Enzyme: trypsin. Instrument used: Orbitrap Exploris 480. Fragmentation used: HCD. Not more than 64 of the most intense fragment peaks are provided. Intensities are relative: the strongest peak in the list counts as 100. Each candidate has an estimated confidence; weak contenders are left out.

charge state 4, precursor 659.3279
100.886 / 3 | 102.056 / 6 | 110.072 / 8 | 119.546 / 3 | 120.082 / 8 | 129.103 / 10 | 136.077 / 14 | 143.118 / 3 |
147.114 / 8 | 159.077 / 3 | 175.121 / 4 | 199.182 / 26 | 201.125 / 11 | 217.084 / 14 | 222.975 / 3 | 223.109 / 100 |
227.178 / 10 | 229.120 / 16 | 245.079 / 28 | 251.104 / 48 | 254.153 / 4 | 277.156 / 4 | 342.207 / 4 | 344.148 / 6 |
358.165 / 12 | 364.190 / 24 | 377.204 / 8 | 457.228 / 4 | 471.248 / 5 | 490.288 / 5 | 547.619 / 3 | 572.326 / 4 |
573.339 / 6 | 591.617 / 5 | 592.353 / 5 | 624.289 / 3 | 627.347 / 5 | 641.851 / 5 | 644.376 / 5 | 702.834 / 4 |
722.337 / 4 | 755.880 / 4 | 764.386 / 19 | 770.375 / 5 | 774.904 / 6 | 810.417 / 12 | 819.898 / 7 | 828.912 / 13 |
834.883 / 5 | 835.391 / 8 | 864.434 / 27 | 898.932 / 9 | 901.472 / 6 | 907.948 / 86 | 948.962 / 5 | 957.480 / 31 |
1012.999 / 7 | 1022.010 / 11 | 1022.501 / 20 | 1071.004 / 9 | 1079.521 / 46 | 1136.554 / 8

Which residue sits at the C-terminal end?
K, lysine.

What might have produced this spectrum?
SYLIDEVSAENMERIEQHLTEK [almost certain, 99%]

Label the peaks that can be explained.
147.114: y1, 377.204: y3, 490.288: y4, 627.347: y5, 641.851: y10++, 764.386: y12++, 828.912: y13++, 864.434: y14++, 907.948: y15++, 957.480: y16++, 1022.010: y17++, 1079.521: y18++, 251.104: b2, 364.190: b3, 129.103: y1-H2O, 755.880: y12-NH3++, 819.898: y13-H2O++, 898.932: y15-H2O++, 948.962: y16-NH3++, 1012.999: y17-H2O++, 1071.004: y18-NH3++, 223.109: a2, 159.077: internal SA, 199.182: internal LI-CO, 201.125: internal ID-CO, 217.084: internal DE-CO, 227.178: internal LI, 229.120: internal ID, 245.079: internal DE, 277.156: internal YL, 342.207: internal LID, 344.148: internal DEV, 358.165: internal IDE, 471.248: internal LIDE, 102.056: E immonium, 110.072: H immonium, 136.077: Y immonium

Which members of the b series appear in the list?
b2 and b3.